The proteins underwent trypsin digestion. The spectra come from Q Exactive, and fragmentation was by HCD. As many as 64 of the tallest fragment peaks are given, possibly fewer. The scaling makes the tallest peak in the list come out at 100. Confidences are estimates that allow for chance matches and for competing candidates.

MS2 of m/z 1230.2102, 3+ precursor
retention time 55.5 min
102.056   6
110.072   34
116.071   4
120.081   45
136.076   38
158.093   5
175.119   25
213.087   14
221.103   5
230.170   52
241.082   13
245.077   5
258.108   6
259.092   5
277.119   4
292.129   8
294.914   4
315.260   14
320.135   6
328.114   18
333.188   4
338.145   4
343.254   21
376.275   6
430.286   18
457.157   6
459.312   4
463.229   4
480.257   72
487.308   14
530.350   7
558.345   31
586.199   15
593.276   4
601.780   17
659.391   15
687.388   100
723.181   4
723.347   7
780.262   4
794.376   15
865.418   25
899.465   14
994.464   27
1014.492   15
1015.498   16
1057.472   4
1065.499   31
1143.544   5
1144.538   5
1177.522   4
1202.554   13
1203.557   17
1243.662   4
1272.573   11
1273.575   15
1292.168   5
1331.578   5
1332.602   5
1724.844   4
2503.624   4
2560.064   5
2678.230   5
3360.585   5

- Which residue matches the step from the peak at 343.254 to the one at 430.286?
  The distance between the peaks is 87.032, which fits the residue mass of serine (S), 87.032.

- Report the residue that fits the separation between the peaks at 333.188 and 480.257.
  Measured gap 147.069 versus residue mass 147.068: a match to phenylalanine (F).

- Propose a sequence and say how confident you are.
  (+229.16)-LSGAEPDDEEYQEFEEM(+15.99)LEHAEAAQDFASR, probability 0.99

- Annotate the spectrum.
  102.056 [immonium E] | 110.072 [immonium H] | 120.081 [immonium F] | 136.076 [immonium Y] | 158.093 [y1-NH3] | 175.119 [y1] | 213.087 [internal-PD] | 230.170 [intact tag] | 241.082 [internal-EE-H2O] | 245.077 [internal-DE] | 258.108 [internal-QE] | 259.092 [internal-EE] | 277.119 [internal-EF] | 292.129 [internal-YQ] | 315.260 [a1] | 320.135 [internal-EHA-H2O] | 328.114 [internal-PDD] | 333.188 [y3] | 338.145 [internal-EHA] | 343.254 [b1] | 430.286 [b2] | 457.157 [internal-EPDD] | 459.312 [a3] | 463.229 [y4-NH3] | 480.257 [y4] | 487.308 [b3] | 530.350 [a4] | 558.345 [b4] | 586.199 [internal-PDDEE] | 593.276 [y11-NH3++] | 601.780 [y11++] | 659.391 [a5] | 687.388 [b5] | 723.347 [y6] | 794.376 [y7] | 865.418 [y8] | 899.465 [b7] | 994.464 [y9] | 1014.492 [b8] | 1015.498 [b8 M+1] | 1065.499 [y10] | 1143.544 [b9] | 1144.538 [b9 M+1] | 1202.554 [y11] | 1203.557 [y11 M+1] | 1272.573 [b10] | 1273.575 [b10 M+1]